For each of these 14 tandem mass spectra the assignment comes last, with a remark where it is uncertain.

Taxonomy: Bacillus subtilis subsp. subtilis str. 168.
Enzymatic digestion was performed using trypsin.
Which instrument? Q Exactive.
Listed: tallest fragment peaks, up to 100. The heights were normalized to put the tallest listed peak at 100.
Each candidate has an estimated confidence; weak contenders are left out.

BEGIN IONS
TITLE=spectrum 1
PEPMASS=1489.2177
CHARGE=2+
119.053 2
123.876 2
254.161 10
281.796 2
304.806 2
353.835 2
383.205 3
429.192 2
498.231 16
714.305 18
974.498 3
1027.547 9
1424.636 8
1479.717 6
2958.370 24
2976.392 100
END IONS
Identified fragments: 1027.547 -> y9; 254.161 -> b2 +RP; 383.205 -> b3 +E; 498.231 -> b4 +D; 714.305 -> b6 +TD
Possible peptides:
- RPEDTDMVIFRENTEDIYAGIEYAK via the M+2 peak - 60%
Measured neutral mass: 2976.421 Da (M+2 peak)

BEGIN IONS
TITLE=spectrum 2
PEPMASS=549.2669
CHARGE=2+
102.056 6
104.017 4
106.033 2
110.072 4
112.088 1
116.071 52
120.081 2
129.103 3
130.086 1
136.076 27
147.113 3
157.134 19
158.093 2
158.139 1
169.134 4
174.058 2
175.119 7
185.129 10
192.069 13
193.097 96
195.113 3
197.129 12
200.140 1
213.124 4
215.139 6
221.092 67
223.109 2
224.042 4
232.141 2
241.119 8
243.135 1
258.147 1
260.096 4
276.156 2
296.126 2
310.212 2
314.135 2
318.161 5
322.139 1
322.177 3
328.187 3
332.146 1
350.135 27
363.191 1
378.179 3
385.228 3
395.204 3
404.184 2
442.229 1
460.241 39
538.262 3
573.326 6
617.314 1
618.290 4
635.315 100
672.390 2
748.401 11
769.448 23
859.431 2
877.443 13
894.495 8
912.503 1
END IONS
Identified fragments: 175.119 -> y1 +R; 232.141 -> y2 +G; 395.204 -> y3 +Y; 538.262 -> y4 +E(me); 635.315 -> y5 +P; 318.161 -> y5++; 748.401 -> y6 +I; 877.443 -> y7 +E; 221.092 -> b2 +GY; 350.135 -> b3 +E; 158.093 -> y1-NH3; 378.179 -> y3-NH3; 618.290 -> y5-NH3; 859.431 -> y7-H2O; 193.097 -> a2; 322.139 -> a3; 213.124 -> internal PE(me)-CO; 215.139 -> internal EI-CO; 223.109 -> internal PE(me)-H2O; 241.119 -> internal PE(me); 243.135 -> internal EI; 404.184 -> internal PE(me)Y; 102.056 -> immonium E; 112.088 -> immonium R-NH3; 136.076 -> immonium Y
Possible peptides:
- GYEIPE(me)YGR - 90%
Modified residues: methylation on E6
Precursor mass error: +0.3 ppm
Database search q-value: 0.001
Measured neutral mass: 1096.519 Da
Residues the ladder does not order: G1-Y2

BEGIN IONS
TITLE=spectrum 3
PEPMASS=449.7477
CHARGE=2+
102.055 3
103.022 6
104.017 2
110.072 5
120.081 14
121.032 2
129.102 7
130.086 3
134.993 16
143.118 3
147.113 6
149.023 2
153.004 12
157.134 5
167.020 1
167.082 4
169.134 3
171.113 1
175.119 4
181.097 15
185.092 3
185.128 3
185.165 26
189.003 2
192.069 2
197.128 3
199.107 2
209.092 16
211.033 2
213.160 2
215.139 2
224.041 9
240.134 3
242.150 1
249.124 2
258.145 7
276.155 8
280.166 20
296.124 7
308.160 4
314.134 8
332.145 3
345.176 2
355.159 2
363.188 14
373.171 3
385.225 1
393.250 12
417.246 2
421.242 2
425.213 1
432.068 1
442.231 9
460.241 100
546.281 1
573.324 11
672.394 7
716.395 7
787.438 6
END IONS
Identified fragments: 147.113 -> y1 +K; 276.155 -> y2 +E; 363.188 -> y3 +S; 460.241 -> y4 +P; 573.324 -> y5 +I; 672.394 -> y6 +V; 385.225 -> y7++ +P; 129.102 -> y1-H2O; 130.086 -> y1-NH3; 258.145 -> y2-H2O; 345.176 -> y3-H2O; 442.231 -> y4-H2O; 209.092 -> b2-H2O; 308.160 -> b3-H2O; 421.242 -> b4-H2O; 102.055 -> a1; 199.107 -> a2; 167.082 -> internal PS-H2O; 169.134 -> internal PV-CO; 185.092 -> internal PS; 185.165 -> internal VI-CO; 197.128 -> internal PV; 213.160 -> internal VI; 296.124 -> internal PSE-H2O; 314.134 -> internal PSE
Possible peptides:
- EPVIPSEK - 99%
Modified residues: none
Precursor mass error: +0.1 ppm
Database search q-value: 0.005
Measured neutral mass: 897.481 Da
Residues the ladder does not order: none

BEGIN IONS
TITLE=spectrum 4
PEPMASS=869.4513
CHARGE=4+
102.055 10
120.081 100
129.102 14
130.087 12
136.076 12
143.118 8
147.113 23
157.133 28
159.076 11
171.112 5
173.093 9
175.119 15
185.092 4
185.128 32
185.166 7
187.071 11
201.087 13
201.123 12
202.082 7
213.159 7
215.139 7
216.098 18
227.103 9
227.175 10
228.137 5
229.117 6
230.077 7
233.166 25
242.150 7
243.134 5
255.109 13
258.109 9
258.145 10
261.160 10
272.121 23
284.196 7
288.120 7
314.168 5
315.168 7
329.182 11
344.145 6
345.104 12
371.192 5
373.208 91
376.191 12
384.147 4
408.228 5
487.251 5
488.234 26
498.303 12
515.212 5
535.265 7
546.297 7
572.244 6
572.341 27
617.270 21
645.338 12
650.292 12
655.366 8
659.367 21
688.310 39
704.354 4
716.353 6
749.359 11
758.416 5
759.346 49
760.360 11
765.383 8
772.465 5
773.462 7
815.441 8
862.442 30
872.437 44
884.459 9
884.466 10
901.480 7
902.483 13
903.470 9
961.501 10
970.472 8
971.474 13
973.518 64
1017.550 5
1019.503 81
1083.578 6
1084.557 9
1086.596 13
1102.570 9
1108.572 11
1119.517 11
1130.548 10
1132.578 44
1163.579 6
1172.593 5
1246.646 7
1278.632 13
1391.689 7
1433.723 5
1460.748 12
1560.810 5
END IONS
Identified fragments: 147.113 -> y1 +K; 373.208 -> y3 +PE; 488.234 -> y4 +D; 617.270 -> y5 +E; 688.310 -> y6 +A; 759.346 -> y7 +A; 872.437 -> y8 +L; 1019.503 -> y9 +F; 1132.578 -> y10 +L; 1460.748 -> y13 +SQL; 498.303 -> b4; 645.338 -> b5 +M(ox); 758.416 -> b6 +L; 815.441 -> b7 +G; 408.228 -> b7++; 902.483 -> b8 +S; 973.518 -> b9 +A; 487.251 -> b9++; 1086.596 -> b10 +I; 765.383 -> b14++; 129.102 -> y1-H2O; 130.087 -> y1-NH3; 258.145 -> y2-H2O; 255.109 -> b2-NH3; 314.168 -> b5-H2O++; 884.466 -> b8-H2O; 143.118 -> internal LG-CO; 157.133 -> internal AI-CO; 159.076 -> internal SA; 171.112 -> internal LG; 173.093 -> internal AE-CO; 185.128 -> internal AI; 185.166 -> internal IV-CO; 201.087 -> internal AE; 201.123 -> internal SI; 202.082 -> internal NS; 213.159 -> internal IV; 216.098 -> internal SQ; 227.103 -> internal PE; 227.175 -> internal II; 229.117 -> internal ID; 230.077 -> internal DN; 233.166 -> internal LF-CO; 242.150 -> internal QL; 261.160 -> internal LF; 315.168 -> internal NSI; 329.182 -> internal SQL; 344.145 -> internal IDD; 345.104 -> internal DDN; 102.055 -> immonium E; 120.081 -> immonium F
Possible peptides:
- DRIIM(ox)LGSAIDDNVANSIVSQLLFLAAEDPEK via the M+1 peak - 95%
Modified residues: oxidation on M5
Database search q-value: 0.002
Measured neutral mass: 3473.776 Da (M+1 peak)
Residues the ladder does not order: D1-I4, D11-V14, A15-V19, S20-L22, P30-E31

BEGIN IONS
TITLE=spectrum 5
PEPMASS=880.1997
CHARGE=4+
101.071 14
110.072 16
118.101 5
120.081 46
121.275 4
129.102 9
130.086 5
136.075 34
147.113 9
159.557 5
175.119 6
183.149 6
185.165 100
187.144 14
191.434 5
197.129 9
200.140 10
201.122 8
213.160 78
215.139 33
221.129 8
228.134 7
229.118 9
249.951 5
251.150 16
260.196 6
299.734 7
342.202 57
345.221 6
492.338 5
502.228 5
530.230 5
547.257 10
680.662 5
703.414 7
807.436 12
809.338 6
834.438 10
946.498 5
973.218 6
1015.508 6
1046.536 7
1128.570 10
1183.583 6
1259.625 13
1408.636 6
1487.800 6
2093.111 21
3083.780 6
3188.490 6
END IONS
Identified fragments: 175.119 -> y1 +R; 345.221 -> y3 +IG; 703.414 -> y7; 946.498 -> y9 +QD; 2093.111 -> y19; 1128.570 -> y20++ +Y; 1259.625 -> y22++ +DF; 213.160 -> b2 +IV; 342.202 -> b3 +E; 1015.508 -> b18++; 185.165 -> a2; 200.140 -> internal IN-CO; 201.122 -> internal VE-CO; 228.134 -> internal IN; 229.118 -> internal VE; 251.150 -> internal HL; 101.071 -> immonium Q; 110.072 -> immonium H; 120.081 -> immonium F; 136.075 -> immonium Y
Possible peptides:
- IVEINGFNIDFYPTGHLVYIQ(deam)HQDTTGVIGR - 65%
- IVEIN(deam)GFNIDFYPTGHLVYIQHQDTTGVIGR - 5%
Measured neutral mass: 3516.770 Da

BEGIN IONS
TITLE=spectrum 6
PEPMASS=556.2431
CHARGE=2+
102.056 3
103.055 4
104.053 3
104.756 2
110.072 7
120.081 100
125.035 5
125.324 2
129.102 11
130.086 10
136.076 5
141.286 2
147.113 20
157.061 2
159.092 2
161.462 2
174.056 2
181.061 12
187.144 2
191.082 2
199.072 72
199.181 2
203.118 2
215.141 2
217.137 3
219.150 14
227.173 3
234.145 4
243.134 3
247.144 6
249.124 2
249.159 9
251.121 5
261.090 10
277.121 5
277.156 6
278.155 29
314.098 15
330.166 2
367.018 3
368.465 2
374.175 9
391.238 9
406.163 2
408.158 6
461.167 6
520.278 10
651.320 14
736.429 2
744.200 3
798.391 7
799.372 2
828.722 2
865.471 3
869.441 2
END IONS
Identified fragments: 147.113 -> y1 +K; 278.155 -> y2 +M; 391.238 -> y3 +I; 520.278 -> y4 +E; 651.320 -> y5 +M; 798.391 -> y6 +F; 199.072 -> b2 +TN(-nh3); 314.098 -> b3 +D; 461.167 -> b4 +F; 129.102 -> y1-H2O; 130.086 -> y1-NH3; 181.061 -> b2-H2O; 215.141 -> internal EI-CO; 243.134 -> internal EI; 261.090 -> internal ME; 374.175 -> internal MEI; 408.158 -> internal FME; 102.056 -> immonium E; 104.053 -> immonium M; 120.081 -> immonium F
Possible peptides:
- TN(-nh3)DFMEIMK - 75%
Measured neutral mass: 1110.472 Da

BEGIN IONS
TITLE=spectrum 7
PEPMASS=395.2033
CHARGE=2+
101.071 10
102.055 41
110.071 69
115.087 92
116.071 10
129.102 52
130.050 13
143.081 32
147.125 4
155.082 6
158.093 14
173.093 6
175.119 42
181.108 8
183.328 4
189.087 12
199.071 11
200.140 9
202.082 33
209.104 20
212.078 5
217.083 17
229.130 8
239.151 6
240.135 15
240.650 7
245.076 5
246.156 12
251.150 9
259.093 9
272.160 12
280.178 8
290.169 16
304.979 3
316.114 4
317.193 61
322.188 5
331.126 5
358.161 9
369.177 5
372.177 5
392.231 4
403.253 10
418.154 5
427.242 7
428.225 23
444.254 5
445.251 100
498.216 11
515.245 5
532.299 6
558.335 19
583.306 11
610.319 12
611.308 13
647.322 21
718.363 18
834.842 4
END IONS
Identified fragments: 290.169 -> y2 +E(me)K; 403.253 -> y3 +L; 532.299 -> y4 +E; 647.322 -> y5 +D; 718.363 -> y6 +A; 143.081 -> b2 +AA; 129.102 -> y1-H2O; 272.160 -> y2-H2O; 115.087 -> a2; 316.114 -> internal ADE; 358.161 -> internal DEL; 102.055 -> immonium E
Possible peptides:
- AADELE(me)K - 75%
Measured neutral mass: 788.392 Da

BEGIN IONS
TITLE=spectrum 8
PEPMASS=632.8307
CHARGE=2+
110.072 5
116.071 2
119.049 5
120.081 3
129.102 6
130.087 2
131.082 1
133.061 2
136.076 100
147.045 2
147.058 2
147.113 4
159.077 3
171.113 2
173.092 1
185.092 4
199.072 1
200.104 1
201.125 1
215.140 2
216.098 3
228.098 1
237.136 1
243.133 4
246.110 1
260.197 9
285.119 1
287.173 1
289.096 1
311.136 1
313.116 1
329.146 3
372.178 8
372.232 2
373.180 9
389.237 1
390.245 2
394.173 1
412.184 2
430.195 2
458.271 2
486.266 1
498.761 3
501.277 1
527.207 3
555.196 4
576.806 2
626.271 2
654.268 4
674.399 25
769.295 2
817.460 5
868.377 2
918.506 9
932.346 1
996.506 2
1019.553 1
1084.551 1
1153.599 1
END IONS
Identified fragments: 674.399 -> y6; 817.460 -> y7 +E(me); 918.506 -> y8 +T; 1019.553 -> y9 +T; 246.110 -> b3 +SGT; 501.277 -> y9-H2O++; 228.098 -> b3-H2O; 329.146 -> b4-H2O; 430.195 -> b5-H2O; 120.081 -> immonium F
Possible peptides:
- SGTTTE(me)PAIAFR - 40%
Measured neutral mass: 1263.647 Da

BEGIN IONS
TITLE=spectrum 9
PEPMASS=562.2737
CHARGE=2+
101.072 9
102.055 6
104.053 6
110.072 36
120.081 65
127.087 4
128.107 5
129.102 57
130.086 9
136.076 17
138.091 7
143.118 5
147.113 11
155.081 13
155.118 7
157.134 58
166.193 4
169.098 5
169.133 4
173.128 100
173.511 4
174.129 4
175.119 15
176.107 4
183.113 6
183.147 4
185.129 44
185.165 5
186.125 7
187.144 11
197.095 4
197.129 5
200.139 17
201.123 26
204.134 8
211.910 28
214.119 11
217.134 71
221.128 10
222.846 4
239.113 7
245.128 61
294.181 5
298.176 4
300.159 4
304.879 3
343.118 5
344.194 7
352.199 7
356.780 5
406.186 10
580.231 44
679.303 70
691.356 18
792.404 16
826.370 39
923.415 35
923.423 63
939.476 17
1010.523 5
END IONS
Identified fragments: 175.119 -> y1 +R; 406.186 -> y3 +GC[+71.0371]; 580.231 -> y4 +C[+71.0371]; 679.303 -> y5 +V; 826.370 -> y6 +F; 923.423 -> y7 +P; 201.123 -> b2 +TV; 298.176 -> b3 +P; 183.113 -> b2-H2O; 173.128 -> a2; 344.194 -> internal VPF; 120.081 -> immonium F
Possible peptides:
- TVPFVC[+71.0371]GC[+71.0371]R - 85%
Measured neutral mass: 1122.533 Da

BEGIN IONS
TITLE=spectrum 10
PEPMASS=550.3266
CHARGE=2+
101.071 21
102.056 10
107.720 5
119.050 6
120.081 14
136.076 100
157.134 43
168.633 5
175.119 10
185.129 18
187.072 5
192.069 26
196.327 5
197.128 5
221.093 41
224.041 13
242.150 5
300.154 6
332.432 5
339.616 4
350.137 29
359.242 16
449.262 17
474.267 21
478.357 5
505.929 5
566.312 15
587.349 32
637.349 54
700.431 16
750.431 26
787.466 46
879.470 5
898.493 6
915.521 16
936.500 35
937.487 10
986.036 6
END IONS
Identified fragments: 175.119 -> y1 +R; 474.267 -> y4 +D(me)AV; 587.349 -> y5 +L; 700.431 -> y6 +I; 787.466 -> y7 +S; 915.521 -> y8 +Q; 185.129 -> b2 +AL; 898.493 -> y8-NH3; 449.262 -> y8-H2O++; 157.134 -> a2; 300.154 -> internal D(me)AV; 101.071 -> immonium Q
Possible peptides:
- ALQSILD(me)AVR - 65%
- ALQSILDAVR(me) - 15%
Measured neutral mass: 1098.639 Da

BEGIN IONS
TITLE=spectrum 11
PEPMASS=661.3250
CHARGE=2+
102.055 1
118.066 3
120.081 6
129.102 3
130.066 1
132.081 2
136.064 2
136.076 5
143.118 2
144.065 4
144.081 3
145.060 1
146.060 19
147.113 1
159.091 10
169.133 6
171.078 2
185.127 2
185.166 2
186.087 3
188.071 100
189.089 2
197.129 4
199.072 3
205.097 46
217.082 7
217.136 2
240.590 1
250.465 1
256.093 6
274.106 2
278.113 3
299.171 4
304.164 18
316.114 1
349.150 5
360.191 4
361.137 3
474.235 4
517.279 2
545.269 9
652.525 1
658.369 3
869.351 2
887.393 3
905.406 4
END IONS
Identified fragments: 205.097 -> y1 +W; 304.164 -> y2 +V; 217.082 -> b2 +DT; 274.106 -> b3 +G; 361.137 -> b4 +S; 905.406 -> b9; 199.072 -> b2-H2O; 256.093 -> b3-H2O; 887.393 -> b9-H2O; 189.089 -> a2; 299.171 -> internal NAI; 349.150 -> internal YNA; 360.191 -> internal PVY; 474.235 -> internal PVYN; 545.269 -> internal PVYNA; 136.076 -> immonium Y; 159.091 -> immonium W
Possible peptides:
- DTGSPVYNAIVW - 99%
Modified residues: none
Precursor mass error: +0.3 ppm
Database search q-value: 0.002
Measured neutral mass: 1320.635 Da
Residues the ladder does not order: D1-T2, P5-A9

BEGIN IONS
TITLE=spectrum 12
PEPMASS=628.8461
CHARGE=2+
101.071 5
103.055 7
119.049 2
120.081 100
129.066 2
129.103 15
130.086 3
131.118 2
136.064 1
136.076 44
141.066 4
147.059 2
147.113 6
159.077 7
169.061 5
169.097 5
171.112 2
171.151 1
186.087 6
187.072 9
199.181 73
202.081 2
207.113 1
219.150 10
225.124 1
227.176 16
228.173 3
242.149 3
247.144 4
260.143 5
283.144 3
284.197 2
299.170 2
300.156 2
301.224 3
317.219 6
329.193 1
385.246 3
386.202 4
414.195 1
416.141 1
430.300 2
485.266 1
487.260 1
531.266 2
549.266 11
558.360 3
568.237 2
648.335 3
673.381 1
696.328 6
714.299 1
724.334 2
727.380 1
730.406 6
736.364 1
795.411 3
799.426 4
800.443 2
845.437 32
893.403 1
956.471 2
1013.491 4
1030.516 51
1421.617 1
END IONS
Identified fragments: 147.113 -> y1 +K; 317.219 -> y3 +GI; 430.300 -> y4 +L; 558.360 -> y5 +Q; 673.381 -> y6 +D; 730.406 -> y7 +G; 845.437 -> y8 +N(deam); 1030.516 -> y10 +GQ; 227.176 -> b2 +LI; 284.197 -> b3 +G; 129.103 -> y1-H2O; 130.086 -> y1-NH3; 956.471 -> y9-NH3; 1013.491 -> y10-NH3; 199.181 -> a2; 171.112 -> internal IG; 186.087 -> internal GQ; 242.149 -> internal QL; 299.170 -> internal IGQ; 414.195 -> internal IGQN(deam); 416.141 -> internal QN(deam)GD; 101.071 -> immonium Q
Possible peptides:
- LIGQN(deam)GDQLGIK - 99%
Modified residues: deamidation on N5
Precursor mass error: +0.3 ppm
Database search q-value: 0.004
Measured neutral mass: 1255.678 Da
Residues the ladder does not order: G10-I11

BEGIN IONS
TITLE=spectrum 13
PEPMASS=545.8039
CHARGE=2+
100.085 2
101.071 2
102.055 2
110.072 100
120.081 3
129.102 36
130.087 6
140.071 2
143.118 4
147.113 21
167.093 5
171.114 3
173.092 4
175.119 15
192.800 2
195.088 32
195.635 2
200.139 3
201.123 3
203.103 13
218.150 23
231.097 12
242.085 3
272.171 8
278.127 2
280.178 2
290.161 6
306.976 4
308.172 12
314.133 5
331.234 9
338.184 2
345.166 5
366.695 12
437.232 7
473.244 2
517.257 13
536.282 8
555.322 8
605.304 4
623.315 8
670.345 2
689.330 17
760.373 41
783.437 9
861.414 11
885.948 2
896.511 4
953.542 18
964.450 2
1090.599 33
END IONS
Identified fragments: 147.113 -> y1 +K; 218.150 -> y2 +A; 331.234 -> y3 +L; 555.322 -> y5 +SH; 670.345 -> y6 +N(deam); 783.437 -> y7 +L; 953.542 -> y9 +GI; 195.088 -> b2 +HG; 308.172 -> b3 +I; 536.282 -> b5 +LN(deam); 623.315 -> b6 +S; 760.373 -> b7 +H; 437.232 -> b8++ +L; 129.102 -> y1-H2O; 130.087 -> y1-NH3; 200.139 -> y2-H2O; 201.123 -> y2-NH3; 290.161 -> b3-H2O; 605.304 -> b6-H2O; 167.093 -> a2; 280.178 -> a3; 1090.599 -> p; 143.118 -> internal GI-CO; 171.114 -> internal GI; 338.184 -> internal SHL; 110.072 -> immonium H
Possible peptides:
- HGILN(deam)SHLAK - 99%
Modified residues: deamidation on N5
Precursor mass error: +0.1 ppm
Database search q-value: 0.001
Measured neutral mass: 1089.593 Da
Residues the ladder does not order: none

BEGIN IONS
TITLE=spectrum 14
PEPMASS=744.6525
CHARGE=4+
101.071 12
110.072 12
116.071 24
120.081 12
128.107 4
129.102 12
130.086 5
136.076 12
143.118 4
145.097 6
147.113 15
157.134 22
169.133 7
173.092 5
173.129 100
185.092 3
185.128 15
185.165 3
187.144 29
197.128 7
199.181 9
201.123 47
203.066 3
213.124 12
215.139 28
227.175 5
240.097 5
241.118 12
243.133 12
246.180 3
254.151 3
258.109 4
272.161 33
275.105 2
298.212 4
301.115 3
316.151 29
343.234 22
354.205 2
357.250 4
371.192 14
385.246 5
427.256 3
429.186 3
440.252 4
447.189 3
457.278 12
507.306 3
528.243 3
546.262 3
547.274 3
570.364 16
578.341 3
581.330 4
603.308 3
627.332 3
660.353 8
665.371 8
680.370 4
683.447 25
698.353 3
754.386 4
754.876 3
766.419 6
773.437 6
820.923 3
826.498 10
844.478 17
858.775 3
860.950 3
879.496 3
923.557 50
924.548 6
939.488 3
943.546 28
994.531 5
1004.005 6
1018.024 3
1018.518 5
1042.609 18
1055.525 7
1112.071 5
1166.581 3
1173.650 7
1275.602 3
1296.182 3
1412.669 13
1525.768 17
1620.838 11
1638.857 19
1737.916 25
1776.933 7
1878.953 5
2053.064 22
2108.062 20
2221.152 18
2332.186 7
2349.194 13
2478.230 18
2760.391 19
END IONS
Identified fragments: none
Possible peptides: unknown
Measured neutral mass: 2974.581 Da